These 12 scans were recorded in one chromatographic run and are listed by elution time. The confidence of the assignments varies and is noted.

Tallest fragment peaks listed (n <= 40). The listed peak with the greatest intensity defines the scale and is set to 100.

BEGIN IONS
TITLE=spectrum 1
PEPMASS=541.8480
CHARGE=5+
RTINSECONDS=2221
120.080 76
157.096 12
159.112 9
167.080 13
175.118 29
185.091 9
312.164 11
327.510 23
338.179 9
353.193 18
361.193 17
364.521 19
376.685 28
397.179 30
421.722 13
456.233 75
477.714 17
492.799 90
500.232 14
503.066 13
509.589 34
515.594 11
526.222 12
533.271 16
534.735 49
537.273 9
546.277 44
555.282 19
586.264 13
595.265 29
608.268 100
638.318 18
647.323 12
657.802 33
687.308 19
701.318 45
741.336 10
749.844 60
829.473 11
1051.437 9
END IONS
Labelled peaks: 120.08 imm F | 157.10 internal PS-CO | 167.08 internal PS-H2O | 175.12 y1 | 185.09 internal PS | 312.16 y4²⁺ | 338.18 y2 | 353.19 b3²⁺ | 376.69 y5²⁺ | 421.72 b4²⁺ | 456.23 b5-H3PO4²⁺ | 477.71 y7²⁺ | 500.23 y12³⁺ | 526.22 y8-NH3²⁺ | 534.74 y8²⁺ | 555.28 b7-H3PO4²⁺ | 595.27 b7-H2O²⁺ | 608.27 y9²⁺ | 647.32 b9-H3PO4²⁺ | 657.80 y10²⁺ | 687.31 b9-H2O²⁺ | 701.32 y11²⁺ | 741.34 y12-NH3²⁺ | 749.84 y12²⁺ | 1051.44 y8-NH3
Likeliest peptide: [TMTpro]-ERDHS[Phospho]PTPSVFNSDEERYR
Match confidence: 95%
Backbone bonds with an ion: 12 of 18 | Order not shown by the fragments: E1-D3, S5-T7, S13-D14, E16-R17

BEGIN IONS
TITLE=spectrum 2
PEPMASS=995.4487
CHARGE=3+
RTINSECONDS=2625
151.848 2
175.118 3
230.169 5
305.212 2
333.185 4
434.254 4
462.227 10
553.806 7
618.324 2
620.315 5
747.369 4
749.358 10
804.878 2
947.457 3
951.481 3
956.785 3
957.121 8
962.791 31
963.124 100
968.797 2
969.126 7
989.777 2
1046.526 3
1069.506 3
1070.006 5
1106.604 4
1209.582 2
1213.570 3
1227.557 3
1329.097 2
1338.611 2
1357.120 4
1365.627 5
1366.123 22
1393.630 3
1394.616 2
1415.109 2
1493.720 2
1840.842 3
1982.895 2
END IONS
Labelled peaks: 175.12 y1 | 305.21 intact tag | 333.19 y3 | 434.25 b1 | 462.23 y4 | 553.81 y7²⁺ | 618.32 y8²⁺ | 620.32 b3 | 747.37 y10²⁺ | 749.36 b4 | 804.88 y11²⁺ | 947.46 b6 | 962.79 parent-H3PO4³⁺ | 963.12 parent-H3PO4³⁺+i | 989.78 parent-NH3³⁺ | 1046.53 b7 | 1069.51 y16-H3PO4²⁺ | 1070.01 y16-H3PO4²⁺+i | 1106.60 y7 | 1209.58 b8 | 1393.63 b10-H3PO4 | 1493.72 y10 | 1840.84 y13-H3PO4
Likeliest peptide: [TMTpro]-EGEEPTVYS[Phospho]DEEEPK[TMTpro]DESAR
Match confidence: 99%
Backbone bonds with an ion: 13 of 19 | Order not shown by the fragments: G2-E3, P5-T6, P14-D16, S18-A19

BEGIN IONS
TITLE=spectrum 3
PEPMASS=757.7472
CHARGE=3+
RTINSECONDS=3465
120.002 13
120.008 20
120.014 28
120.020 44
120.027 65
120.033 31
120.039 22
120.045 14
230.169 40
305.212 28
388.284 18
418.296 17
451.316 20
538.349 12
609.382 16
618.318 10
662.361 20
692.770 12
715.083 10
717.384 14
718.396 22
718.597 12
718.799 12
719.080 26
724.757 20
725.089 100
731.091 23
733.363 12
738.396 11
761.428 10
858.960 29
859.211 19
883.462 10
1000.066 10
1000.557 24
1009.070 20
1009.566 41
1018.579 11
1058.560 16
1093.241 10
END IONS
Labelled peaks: 305.21 intact tag | 418.30 b1 | 451.32 y1 | 538.35 y2 | 609.38 y3 | 725.09 parent-H3PO4³⁺
Likeliest peptide: [TMTpro]-LSS[Phospho]SK[TMTpro]ENLDASK[TMTpro]
Match confidence: 30%
Other contenders: [TMTpro]-LS[Phospho]SSK[TMTpro]ENLDASK[TMTpro] [30%]; [TMTpro]-LSSS[Phospho]K[TMTpro]ENLDASK[TMTpro] [25%]

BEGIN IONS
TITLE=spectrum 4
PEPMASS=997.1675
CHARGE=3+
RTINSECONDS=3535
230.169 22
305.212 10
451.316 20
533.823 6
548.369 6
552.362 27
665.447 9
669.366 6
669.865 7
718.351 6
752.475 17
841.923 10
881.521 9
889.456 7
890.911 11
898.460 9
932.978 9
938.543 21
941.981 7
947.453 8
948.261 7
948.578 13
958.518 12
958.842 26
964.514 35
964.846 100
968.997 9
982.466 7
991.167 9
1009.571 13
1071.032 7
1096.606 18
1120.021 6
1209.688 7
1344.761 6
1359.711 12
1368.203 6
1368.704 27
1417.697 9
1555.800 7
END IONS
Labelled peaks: 305.21 intact tag | 451.32 y1 | 533.82 b5²⁺ | 552.36 y2 | 665.45 y3 | 669.37 b8-H3PO4²⁺ | 669.87 y10²⁺ | 718.35 b8²⁺ | 752.48 y4 | 841.92 b11-H3PO4²⁺ | 881.52 y5 | 890.91 b11²⁺ | 898.46 b12-H3PO4²⁺ | 938.54 y6 | 941.98 b13-H3PO4²⁺ | 947.45 b12²⁺ | 964.51 parent-H3PO4³⁺ | 964.85 parent-H3PO4³⁺+i | 982.47 b13-NH3²⁺ | 991.17 parent-H2O³⁺ | 1009.57 y7 | 1096.61 y8 | 1209.69 y9 | 1417.70 b8-H2O
Likeliest peptide: [TMTpro]-GK[TMTpro]GTNS[Phospho]SDSEELSAGESITK[TMTpro]
Match confidence: 55%
Other contenders: [TMTpro]-GK[TMTpro]GTNSS[Phospho]DSEELSAGESITK[TMTpro] [40%]

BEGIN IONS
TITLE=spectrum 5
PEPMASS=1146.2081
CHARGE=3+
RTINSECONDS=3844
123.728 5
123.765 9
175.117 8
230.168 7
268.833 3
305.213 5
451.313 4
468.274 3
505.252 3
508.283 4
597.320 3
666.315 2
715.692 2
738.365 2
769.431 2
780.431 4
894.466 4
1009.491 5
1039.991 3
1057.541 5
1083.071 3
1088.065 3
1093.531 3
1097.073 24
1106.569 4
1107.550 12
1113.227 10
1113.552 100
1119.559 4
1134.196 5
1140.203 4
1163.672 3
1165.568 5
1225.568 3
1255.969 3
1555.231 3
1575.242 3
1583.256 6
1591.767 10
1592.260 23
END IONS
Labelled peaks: 175.12 y1 | 305.21 intact tag | 468.27 b1 | 505.25 y8²⁺ | 508.28 y4 | 597.32 b2 | 738.37 y6 | 894.47 y7 | 1009.49 y8 | 1039.99 b12-H2O²⁺ | 1057.54 b13-H3PO4²⁺ | 1113.55 parent-H3PO4³⁺ | 1140.20 parent-H2O³⁺ | 1165.57 b15-H3PO4²⁺ | 1225.57 y10 | 1575.24 b21²⁺
Likeliest peptide: [TMTpro]-YES[Phospho]QLSTNEEK[TMTpro]VDTDDRTEGYLR
Match confidence: 55%
Other contenders: [TMTpro]-YESQLS[Phospho]TNEEK[TMTpro]VDTDDRTEGYLR [25%]; [TMTpro]-YESQLST[Phospho]NEEK[TMTpro]VDTDDRTEGYLR [10%]

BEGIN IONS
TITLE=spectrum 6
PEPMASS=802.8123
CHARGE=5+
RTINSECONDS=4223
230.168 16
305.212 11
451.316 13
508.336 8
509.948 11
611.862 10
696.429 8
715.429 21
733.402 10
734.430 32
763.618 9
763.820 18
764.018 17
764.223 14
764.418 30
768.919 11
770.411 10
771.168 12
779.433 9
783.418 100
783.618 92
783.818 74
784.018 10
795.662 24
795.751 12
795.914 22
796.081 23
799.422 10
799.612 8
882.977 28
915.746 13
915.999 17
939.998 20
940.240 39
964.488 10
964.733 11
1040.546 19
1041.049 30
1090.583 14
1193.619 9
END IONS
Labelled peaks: 305.21 intact tag | 451.32 y1 | 508.34 y2 | 509.95 y8³⁺ | 611.86 b6²⁺ | 715.43 y8-H3PO4²⁺ | 733.40 b9²⁺ | 734.43 y4 | 764.42 y8²⁺ | 768.92 b10²⁺ | 882.98 b12²⁺ | 1040.55 b15²⁺ | 1041.05 b15²⁺+i
Likeliest peptide: [TMTpro]-EK[TMTpro]GPTTGEGALDLSDVHS[Phospho]PPK[TMTpro]S[Phospho]PEGK[TMTpro]
Match confidence: 85%
Backbone bonds with an ion: 9 of 25 | Order not shown by the fragments: E1-T6, G7-G9, L11-D12, L13-D15, V16-S18, P19-S22, P23-E24

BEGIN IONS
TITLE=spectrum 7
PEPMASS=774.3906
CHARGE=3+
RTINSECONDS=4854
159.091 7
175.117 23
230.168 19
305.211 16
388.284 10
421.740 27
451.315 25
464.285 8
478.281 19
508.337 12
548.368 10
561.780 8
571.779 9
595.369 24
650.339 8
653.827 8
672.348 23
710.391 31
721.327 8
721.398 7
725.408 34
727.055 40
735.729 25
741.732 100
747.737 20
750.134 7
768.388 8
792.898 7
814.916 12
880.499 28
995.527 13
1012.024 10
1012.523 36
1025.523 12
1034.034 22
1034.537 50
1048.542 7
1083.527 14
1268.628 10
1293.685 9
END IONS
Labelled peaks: 159.09 imm W | 305.21 intact tag | 421.74 b5-H3PO4²⁺ | 451.32 y1 | 478.28 b6-H3PO4²⁺ | 508.34 y2 | 561.78 b7-H2O²⁺ | 595.37 y3 | 672.35 b9-H3PO4²⁺ | 710.39 y4 | 721.33 b9²⁺ | 741.73 parent-H3PO4³⁺ | 768.39 parent-H2O³⁺ | 814.92 b12-H3PO4²⁺ | 880.50 y6 | 995.53 y7 | 1268.63 y9
Likeliest peptide: [TMTpro]-NRPTS[Phospho]ISWDGLDSGK[TMTpro]
Match confidence: 85%
Other contenders: [TMTpro]-NRPT[Phospho]SISWDGLDSGK[TMTpro] [10%]
Backbone bonds with an ion: 7 of 14 | Order not shown by the fragments: N1-I6, S7-W8, G10-L11

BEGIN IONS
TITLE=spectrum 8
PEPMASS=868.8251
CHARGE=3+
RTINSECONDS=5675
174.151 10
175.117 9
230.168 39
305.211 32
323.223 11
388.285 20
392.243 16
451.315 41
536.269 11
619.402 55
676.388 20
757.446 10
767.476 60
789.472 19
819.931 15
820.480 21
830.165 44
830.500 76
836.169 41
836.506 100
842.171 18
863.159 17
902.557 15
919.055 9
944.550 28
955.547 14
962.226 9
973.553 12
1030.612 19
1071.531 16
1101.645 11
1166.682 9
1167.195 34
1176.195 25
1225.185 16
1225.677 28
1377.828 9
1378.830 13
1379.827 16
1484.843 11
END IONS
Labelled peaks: 305.21 intact tag | 392.24 b1 | 451.32 y1 | 536.27 y7²⁺ | 619.40 y3 | 676.39 b4 | 767.48 b9²⁺ | 789.47 b5 | 836.17 parent-H3PO4³⁺ | 836.51 parent-H3PO4³⁺+i | 863.16 parent-NH3³⁺ | 902.56 b6 | 944.55 b13-H3PO4²⁺ | 973.55 y7-H3PO4 | 1030.61 b7 | 1071.53 y7 | 1101.65 b8
Likeliest peptide: [TMTpro]-SLGNILQAK[TMTpro]PTSS[Phospho]PAK[TMTpro]
Match confidence: 80%
Other contenders: [TMTpro]-SLGNILQAK[TMTpro]PTS[Phospho]SPAK[TMTpro] [15%]

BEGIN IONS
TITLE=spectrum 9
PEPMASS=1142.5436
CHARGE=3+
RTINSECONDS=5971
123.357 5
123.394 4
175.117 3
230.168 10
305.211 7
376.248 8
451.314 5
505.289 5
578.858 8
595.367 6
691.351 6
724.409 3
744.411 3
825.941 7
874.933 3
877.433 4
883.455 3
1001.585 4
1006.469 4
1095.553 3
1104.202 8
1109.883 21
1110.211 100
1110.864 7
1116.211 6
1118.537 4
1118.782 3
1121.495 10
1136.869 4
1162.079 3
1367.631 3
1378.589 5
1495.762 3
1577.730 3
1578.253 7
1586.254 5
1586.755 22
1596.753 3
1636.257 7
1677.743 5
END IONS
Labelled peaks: 305.21 intact tag | 376.25 b1 | 451.31 y1 | 505.29 b2 | 578.86 y5²⁺ | 595.37 y3 | 691.35 b4 | 724.41 y4 | 744.41 y8-H3PO4²⁺ | 825.94 y9-H3PO4²⁺ | 874.93 y9²⁺ | 877.43 b5 | 883.46 y10-H3PO4²⁺ | 1006.47 b6 | 1109.88 parent-H3PO4³⁺ | 1121.50 b7 | 1136.87 parent-NH3³⁺ | 1378.59 b9 | 1677.74 b12
Likeliest peptide: [TMTpro]-AEGEWEDQEALDYFS[Phospho]DK[TMTpro]ESGK[TMTpro]
Match confidence: 99%
Backbone bonds with an ion: 12 of 20 | Order not shown by the fragments: G3-E4, Q8-E9, A10-D12, Y13-D16, S19-G20

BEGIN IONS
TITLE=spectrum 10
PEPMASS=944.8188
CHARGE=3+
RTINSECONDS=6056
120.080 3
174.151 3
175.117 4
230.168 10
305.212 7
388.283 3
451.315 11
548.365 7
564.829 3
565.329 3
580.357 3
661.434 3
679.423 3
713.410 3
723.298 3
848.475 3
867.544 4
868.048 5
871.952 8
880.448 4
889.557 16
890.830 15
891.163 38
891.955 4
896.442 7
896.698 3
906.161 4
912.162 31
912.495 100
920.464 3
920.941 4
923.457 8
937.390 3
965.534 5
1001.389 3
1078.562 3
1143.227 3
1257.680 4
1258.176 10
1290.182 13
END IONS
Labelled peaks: 305.21 intact tag | 451.32 y1 | 580.36 y2 | 661.43 y6²⁺ | 679.42 y3 | 867.54 y10²⁺ | 868.05 y10²⁺+i | 889.56 y5 | 912.16 parent-H3PO4³⁺ | 923.46 b13-H3PO4²⁺ | 1001.39 b8-H3PO4
Likeliest peptide: [Acetyl]-S[Phospho]REM[Oxidation]QDVDLAEVK[TMTpro]PLVEK[TMTpro]
Match confidence: 90%
Backbone bonds with an ion: 6 of 17 | Order not shown by the fragments: S1-D8, L9-V12, P14-L15

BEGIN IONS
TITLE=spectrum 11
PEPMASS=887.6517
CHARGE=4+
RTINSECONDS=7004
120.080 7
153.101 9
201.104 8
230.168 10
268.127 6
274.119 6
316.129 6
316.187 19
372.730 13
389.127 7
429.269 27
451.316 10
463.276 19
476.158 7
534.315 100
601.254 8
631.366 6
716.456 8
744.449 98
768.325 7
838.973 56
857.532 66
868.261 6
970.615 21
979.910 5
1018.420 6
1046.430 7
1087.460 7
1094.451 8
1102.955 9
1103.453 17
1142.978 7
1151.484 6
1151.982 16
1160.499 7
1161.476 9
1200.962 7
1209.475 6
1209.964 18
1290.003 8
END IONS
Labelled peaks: 120.08 imm F | 274.12 internal IC[Carbamidomethyl] | 316.13 internal PMS | 389.13 internal C[Carbamidomethyl]PM | 463.28 b2 | 476.16 internal C[Carbamidomethyl]PMS | 534.32 b3 | 601.25 internal PMSGID | 631.37 b4 | 716.46 a5 | 744.45 b5 | 857.53 b6 | 970.62 b7 | 1046.43 y21-H3PO4²⁺ | 1200.96 y23-NH3²⁺ | 1209.48 y23²⁺
Likeliest peptide: [TMTpro]-SAAPLIIC[Carbamidomethyl]PMSGIDGFSGHVGNHGHSMETS[Phospho]P
Match confidence: 50%
Other contenders: [TMTpro]-SAAPLIIC[Carbamidomethyl]PMSGIDGFSGHVGNHGHS[Phospho]METSP [15%]; [TMTpro]-SAAPLIIC[Carbamidomethyl]PMSGIDGFS[Phospho]GHVGNHGHSMETSP [10%]; [TMTpro]-SAAPLIIC[Carbamidomethyl]PMS[Phospho]GIDGFSGHVGNHGHSMETSP [10%]

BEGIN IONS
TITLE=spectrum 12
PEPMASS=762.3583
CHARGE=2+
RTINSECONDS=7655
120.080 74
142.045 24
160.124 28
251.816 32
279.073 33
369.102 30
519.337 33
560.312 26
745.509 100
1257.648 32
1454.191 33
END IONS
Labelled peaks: 120.08 imm F | 519.34 b2 | 745.51 b4
Likeliest peptide: [TMTpro]-TLLLSS[Phospho]DDEF
Match confidence: 45%
Other contenders: [TMTpro]-TLLLS[Phospho]SDDEF [15%]

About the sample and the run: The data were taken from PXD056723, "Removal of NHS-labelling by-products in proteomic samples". Organisms in this study: Homo sapiens and Bos taurus. Peptides were generated by digestion with trypsin. MS/MS on Orbitrap Ascend, fragmentation by HCD.